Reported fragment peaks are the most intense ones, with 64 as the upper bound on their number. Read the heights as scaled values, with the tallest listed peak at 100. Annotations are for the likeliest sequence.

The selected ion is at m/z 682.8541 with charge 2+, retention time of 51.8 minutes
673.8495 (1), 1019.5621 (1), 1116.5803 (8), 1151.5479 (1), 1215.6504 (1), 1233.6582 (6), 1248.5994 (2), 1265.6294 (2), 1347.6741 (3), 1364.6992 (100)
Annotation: 673.85 -> prec-H2O++ | 1116.58 -> b_9 | 1151.55 -> y_9-NH3 | 1215.65 -> b_10 | 1248.60 -> y_10-NH3 | 1265.63 -> y_10 | 1364.70 -> prec
Peptide call: VPYVTRERDVM (fairly confident, 90%)
PTMs: none | Chemical formula: C59H97N17O18S | Theoretical neutral mass: 1363.6918 Da | Backbone bonds with an ion: 3 of 10 | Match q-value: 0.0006 | Measured neutral mass: 1363.694 Da | Order not fixed by the main ion series: P2-D9

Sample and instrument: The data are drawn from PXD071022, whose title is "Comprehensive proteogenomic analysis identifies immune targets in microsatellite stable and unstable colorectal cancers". This sample is of Homo sapiens origin. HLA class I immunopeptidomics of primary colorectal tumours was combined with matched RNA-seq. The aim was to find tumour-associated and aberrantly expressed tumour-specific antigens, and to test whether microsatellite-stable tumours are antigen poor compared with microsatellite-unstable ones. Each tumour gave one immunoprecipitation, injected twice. Experimental condition: material: primary tumor tissue (rectum); clinical group: rectum adenocarcinoma; extract: HLA class I peptides (W6/32 immunoprecipitation). No enzymatic digestion preceded the measurement of these peptides. Note that the instrument was Orbitrap Ascend.